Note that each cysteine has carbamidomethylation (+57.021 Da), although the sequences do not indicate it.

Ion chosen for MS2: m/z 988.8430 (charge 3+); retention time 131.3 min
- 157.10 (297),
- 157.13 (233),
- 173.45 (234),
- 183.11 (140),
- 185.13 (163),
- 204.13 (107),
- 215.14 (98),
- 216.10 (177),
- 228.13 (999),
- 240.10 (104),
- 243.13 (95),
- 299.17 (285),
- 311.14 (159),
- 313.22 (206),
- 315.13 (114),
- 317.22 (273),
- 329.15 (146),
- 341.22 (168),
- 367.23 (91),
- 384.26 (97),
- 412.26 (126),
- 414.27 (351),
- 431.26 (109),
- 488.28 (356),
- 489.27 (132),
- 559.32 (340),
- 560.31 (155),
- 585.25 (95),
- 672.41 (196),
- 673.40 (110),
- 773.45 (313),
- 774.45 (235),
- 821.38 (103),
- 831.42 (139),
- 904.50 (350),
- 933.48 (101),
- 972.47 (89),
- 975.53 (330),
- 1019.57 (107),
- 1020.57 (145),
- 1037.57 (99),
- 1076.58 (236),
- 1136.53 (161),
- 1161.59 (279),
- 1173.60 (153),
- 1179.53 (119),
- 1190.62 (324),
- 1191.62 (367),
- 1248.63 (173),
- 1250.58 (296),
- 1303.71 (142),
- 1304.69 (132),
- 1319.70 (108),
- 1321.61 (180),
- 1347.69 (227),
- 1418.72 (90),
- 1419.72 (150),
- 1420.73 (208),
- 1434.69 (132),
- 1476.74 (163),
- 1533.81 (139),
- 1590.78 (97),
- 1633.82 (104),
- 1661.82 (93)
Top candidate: GVAIAYDSRLDSVENALNTAMTLAGNGIK
Probability correct: 50%
Lower-ranked matches: GVAIAYDSRLDSVENAINTAMTLAGNGIK (50%)
Leucine and isoleucine cannot be told apart here.
Measured neutral mass: 2963.507 Da
Ion assignments for the leading candidate: y3 +GIK (317.22), y4 +N (431.26), y5 +G (488.28), y6 +A (559.32), y7 +L (672.41), y8 +T (773.45), y9 +M (904.50), y10 +A (975.53), y11 +T (1076.58), y12 +N (1190.62), y13 +L (1303.71), b2 +GV (157.10), b3 +A (228.13), b4 +I (341.22), b5 +A (412.26), b9 (933.48), b11 +LD (1161.59), b12 +S (1248.63), b13 +V (1347.69), b14 +E (1476.74), b15 +N (1590.78), b16 +A (1661.82), b16++ (831.42), y12-NH3 (1173.60), a4 (313.22), a5 (384.26), a13 (1319.70), a16 (1633.82), int(AI-CO) (157.13), int(AI) (185.13), int(TL) (215.14), int(NT) (216.10), int(NAL) (299.17), int(ENA) (315.13), y12 M+1 (1191.62)

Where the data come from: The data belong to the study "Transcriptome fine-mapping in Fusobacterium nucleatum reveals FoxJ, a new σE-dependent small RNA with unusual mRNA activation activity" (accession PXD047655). Sample from Fusobacterium nucleatum subsp. nucleatum ATCC 23726. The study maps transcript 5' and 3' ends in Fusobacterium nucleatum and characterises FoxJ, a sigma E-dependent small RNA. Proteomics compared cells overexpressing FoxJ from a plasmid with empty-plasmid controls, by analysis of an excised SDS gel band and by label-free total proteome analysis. Sample conditions: strain: ATCC 23726; material: cells; genome: NZ_CP028109.1. Digestion enzyme: trypsin. Instrument used: Orbitrap Fusion. Fragmentation used: HCD.